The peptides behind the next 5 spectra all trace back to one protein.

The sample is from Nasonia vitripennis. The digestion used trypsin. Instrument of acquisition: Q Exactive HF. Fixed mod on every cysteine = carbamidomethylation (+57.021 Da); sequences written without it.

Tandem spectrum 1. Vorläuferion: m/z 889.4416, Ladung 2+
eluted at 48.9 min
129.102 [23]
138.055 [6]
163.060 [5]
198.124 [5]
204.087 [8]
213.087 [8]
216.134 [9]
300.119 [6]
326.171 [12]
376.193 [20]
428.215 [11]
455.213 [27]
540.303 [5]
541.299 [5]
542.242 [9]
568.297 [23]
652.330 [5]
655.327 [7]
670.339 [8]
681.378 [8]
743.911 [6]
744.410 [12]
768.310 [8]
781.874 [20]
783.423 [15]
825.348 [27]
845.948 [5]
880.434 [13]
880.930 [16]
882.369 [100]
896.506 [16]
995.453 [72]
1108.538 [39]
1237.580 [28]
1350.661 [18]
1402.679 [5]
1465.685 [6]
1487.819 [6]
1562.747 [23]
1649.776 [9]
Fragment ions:
* 376.193 = y3
* 825.348 = y8
* 882.369 = y9
* 995.453 = y10
* 1108.538 = y11
* 1237.580 = y12
* 1350.661 = y13
* 1465.685 = y14
* 1562.747 = y15
* 781.874 = y15²⁺
* 1649.776 = y16
* 216.134 = b2
* 428.215 = b4
* 541.299 = b5
* 670.339 = b6
* 783.423 = b7
* 896.506 = b8
* 1402.679 = b14
* 198.124 = b2-H2O
* 652.330 = b6-H2O
* 880.434 = parent-H2O²⁺
* 880.930 = parent-NH3²⁺
* 213.087 = int. PD
* 300.119 = int. SPD
* 326.171 = int. PDL
* 455.213 = int. PDLE
* 568.297 = int. PDLEI
* 681.378 = int. PDLEII
Proposed peptides: {"KSPDLEIIGGGGYDNSR": "very strong"}

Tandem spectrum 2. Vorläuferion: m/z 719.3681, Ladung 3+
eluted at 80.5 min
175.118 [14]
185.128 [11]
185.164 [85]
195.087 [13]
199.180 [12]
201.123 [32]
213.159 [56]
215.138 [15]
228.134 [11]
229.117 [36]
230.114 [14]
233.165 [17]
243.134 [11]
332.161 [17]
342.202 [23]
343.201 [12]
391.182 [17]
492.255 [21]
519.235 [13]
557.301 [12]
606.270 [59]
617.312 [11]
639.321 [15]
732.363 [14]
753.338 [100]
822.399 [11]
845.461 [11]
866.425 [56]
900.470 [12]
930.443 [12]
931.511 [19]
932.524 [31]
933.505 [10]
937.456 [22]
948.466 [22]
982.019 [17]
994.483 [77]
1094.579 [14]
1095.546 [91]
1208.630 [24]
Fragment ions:
* 391.182 = y3
* 519.235 = y4
* 606.270 = y5
* 753.338 = y6
* 866.425 = y7
* 937.456 = y8
* 994.483 = y9
* 213.159 = b2
* 342.202 = b3
* 617.312 = b6
* 948.466 = b9
* 185.164 = a2
* 185.128 = int. AL
* 201.123 = int. VE-CO
* 215.138 = int. LT
* 229.117 = int. VE
* 230.114 = int. TGA
* 332.161 = int. PYA
Proposed peptides: {"LVESSTPYALTGAIFSQDEK": "strong"}

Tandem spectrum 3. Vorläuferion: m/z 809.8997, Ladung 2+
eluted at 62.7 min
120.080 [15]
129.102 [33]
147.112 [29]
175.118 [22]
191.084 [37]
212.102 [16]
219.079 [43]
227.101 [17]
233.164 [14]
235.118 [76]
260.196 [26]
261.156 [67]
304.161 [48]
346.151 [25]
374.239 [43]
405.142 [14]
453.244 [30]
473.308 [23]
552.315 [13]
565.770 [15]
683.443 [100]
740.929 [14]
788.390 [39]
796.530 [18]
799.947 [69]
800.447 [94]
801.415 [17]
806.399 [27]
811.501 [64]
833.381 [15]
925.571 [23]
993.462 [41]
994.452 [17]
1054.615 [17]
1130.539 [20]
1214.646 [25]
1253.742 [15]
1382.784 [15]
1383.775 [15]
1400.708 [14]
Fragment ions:
* 147.112 = y1
* 261.156 = y3
* 374.239 = y4
* 473.308 = y5
* 683.443 = y7
* 796.530 = y8
* 925.571 = y9
* 1054.615 = y10
* 1214.646 = y11
* 1400.708 = y13
* 219.079 = b2
* 405.142 = b4
* 129.102 = y1-H2O
* 212.102 = b3-CH4SO
* 191.084 = a2
Proposed peptides: {"M[Oxidation]AGECEEIPIVIGGK": "strong"}
Probable second peptide in the scan: HPELESIPNLQVIK [z=2] - b2 235.118, y2 260.196, b7 806.399, y7 811.501, y11 1253.742, y12 1382.784

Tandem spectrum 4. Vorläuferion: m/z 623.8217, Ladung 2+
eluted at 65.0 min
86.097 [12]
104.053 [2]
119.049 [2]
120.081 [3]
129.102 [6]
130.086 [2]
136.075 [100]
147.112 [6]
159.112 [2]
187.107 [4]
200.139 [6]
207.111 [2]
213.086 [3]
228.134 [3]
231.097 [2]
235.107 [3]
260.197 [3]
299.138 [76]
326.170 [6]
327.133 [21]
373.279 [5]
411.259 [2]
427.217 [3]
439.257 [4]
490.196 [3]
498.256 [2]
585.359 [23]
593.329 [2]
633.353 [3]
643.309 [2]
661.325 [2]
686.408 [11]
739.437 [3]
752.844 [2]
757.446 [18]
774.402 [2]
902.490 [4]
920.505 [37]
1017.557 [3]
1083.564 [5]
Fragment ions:
* 147.112 = y1
* 260.197 = y2
* 373.279 = y3
* 585.359 = y5
* 686.408 = y6
* 757.446 = y7
* 920.505 = y8
* 1083.564 = y9
* 327.133 = b2
* 490.196 = b3
* 129.102 = y1-H2O
* 130.086 = y1-NH3
* 739.437 = y7-H2O
* 902.490 = y8-H2O
* 299.138 = a2
* 207.111 = int. YA-CO
* 213.086 = int. PD
* 235.107 = int. YA
* 326.170 = int. PDL
* 427.217 = int. TPDL
* 439.257 = int. PDLL
* 86.097 = imm L/I
* 136.075 = imm Y
Proposed peptides: {"YYYATPDLLK": "very strong"}

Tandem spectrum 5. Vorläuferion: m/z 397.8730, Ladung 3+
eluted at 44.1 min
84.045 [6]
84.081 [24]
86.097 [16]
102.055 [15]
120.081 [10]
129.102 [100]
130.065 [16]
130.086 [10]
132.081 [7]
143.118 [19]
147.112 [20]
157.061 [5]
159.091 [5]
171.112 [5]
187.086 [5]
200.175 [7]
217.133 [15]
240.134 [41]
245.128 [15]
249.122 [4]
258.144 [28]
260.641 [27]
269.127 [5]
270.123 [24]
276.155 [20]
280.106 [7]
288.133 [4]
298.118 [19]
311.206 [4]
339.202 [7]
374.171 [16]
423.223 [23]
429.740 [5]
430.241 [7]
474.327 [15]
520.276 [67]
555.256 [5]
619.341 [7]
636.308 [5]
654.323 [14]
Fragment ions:
* 147.112 = y1
* 276.155 = y2
* 423.223 = y3
* 520.276 = y4
* 260.641 = y4²⁺
* 619.341 = y5
* 129.102 = y1-H2O
* 130.086 = y1-NH3
* 258.144 = y2-H2O
* 429.740 = y7-H2O²⁺
* 298.118 = b2-H2O
* 555.256 = b4-H2O
* 654.323 = b5-H2O
* 102.055 = a1
* 288.133 = a2
* 217.133 = int. PF-CO
* 245.128 = int. PF
* 374.171 = int. PFE
* 84.045 = imm E-H2O
* 84.081 = imm K-NH3
* 120.081 = imm F
* 159.091 = imm W
Proposed peptides: {"EWEKVPFEK": "very strong"}

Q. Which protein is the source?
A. Multifunctional fusion protein (A0A7M7LJ07).

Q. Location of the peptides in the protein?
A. MAGECEEIPIVIGGK (61-75), YYYATPDLLK (98-107), EWEKVPFEK (119-127), KSPDLEIIGGGGYDNSR (413-429), LVESSTPYALTGAIFSQDEK (473-492).

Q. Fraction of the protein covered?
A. They cover 12% of the protein, 71 of its 568 residues.